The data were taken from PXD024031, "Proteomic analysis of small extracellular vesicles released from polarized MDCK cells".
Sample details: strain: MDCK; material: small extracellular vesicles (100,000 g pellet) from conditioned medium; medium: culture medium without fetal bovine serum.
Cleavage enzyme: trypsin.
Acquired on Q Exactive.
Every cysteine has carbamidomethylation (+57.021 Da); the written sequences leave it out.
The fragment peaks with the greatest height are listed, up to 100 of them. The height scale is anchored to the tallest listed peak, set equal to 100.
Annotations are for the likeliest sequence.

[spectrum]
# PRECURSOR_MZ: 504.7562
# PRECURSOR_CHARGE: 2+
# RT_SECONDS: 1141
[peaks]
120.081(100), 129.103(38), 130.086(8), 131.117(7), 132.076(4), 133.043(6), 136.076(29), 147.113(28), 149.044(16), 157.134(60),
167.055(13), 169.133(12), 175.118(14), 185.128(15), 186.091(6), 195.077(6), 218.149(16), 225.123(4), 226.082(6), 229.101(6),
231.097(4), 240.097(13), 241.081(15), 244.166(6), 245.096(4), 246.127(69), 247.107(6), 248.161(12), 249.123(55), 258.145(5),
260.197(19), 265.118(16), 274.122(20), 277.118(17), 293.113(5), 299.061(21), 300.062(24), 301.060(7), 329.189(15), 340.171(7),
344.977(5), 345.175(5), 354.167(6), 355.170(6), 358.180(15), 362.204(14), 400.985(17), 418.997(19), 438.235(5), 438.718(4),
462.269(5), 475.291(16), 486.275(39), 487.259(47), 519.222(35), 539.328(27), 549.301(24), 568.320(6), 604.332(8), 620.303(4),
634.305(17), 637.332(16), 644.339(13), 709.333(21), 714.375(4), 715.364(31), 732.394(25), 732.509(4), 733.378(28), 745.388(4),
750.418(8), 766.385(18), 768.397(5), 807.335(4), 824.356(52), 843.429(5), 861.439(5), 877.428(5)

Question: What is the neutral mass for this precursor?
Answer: Take the m/z, subtract 1.00728, multiply what remains by 2, and you get 1007.498 Da.

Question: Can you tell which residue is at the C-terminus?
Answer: Lysine [K].

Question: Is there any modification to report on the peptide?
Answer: No modifications to list.

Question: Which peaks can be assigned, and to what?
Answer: 147.113 is y(1) +K, 248.161 is y(2) +T, 362.204 is y(3) +N, 475.291 is y(4) +I, 604.332 is y(5) +E, 732.394 is y(6) +Q, 861.439 is y(7) +E, 277.118 is b(2) +FE, 129.103 is y(1)-H2O, 130.086 is y(1)-NH3, 345.175 is y(3)-NH3, 714.375 is y(6)-H2O, 715.364 is y(6)-NH3, 358.180 is y(6)-NH3++, 843.429 is y(7)-H2O, 249.123 is a(2), 120.081 is F immonium

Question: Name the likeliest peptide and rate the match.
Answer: FEQEINTK 99%

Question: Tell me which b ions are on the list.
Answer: b2.

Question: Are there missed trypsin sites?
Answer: The peptide contains none.

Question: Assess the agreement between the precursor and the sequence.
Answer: The calculated m/z is 504.7535, so the error is +5.4 ppm.